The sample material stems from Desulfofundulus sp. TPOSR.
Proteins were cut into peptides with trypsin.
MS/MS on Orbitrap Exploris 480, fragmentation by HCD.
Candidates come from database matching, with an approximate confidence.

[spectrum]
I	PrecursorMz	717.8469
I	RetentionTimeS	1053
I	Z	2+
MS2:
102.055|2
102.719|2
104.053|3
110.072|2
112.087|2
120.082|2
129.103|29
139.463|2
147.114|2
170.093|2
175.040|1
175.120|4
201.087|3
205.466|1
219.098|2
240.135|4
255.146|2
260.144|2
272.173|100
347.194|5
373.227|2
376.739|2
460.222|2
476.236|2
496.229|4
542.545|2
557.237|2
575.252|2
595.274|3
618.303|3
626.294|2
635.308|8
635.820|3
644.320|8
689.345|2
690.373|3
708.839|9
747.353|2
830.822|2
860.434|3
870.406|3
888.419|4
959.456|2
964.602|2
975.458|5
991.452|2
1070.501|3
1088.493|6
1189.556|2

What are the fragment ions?
p-H2O²⁺ (708.84) | b12-H2O²⁺ (635.31) | b12²⁺ (644.32) | b10 (1088.49) | y3 (347.19) | y9 (975.46) | b8 (888.42) | y6 (618.30) | b2 (201.09) | y8 (860.43) | imm(M) (104.05) | b8-H2O (870.41) | b10-H2O (1070.50) | b9 (959.46) | a1 (102.06) | y7 (747.35) | y4 (476.24) | b5 (575.25) | b5-H2O (557.24) | y2 (219.10) | b4 (460.22)

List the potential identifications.
EAMKDIEAAEKAE (very high, 99%)

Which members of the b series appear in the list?
b2, b4, b5, b8, b9, b10 and b12.

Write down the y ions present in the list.
y2, y3, y4, y6, y7, y8 and y9.

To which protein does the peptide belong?
IS607 family transposase (GFC01_02185, A0A6N7IMF1, Desulfofundulus thermobenzoicus), residues 204 to 216.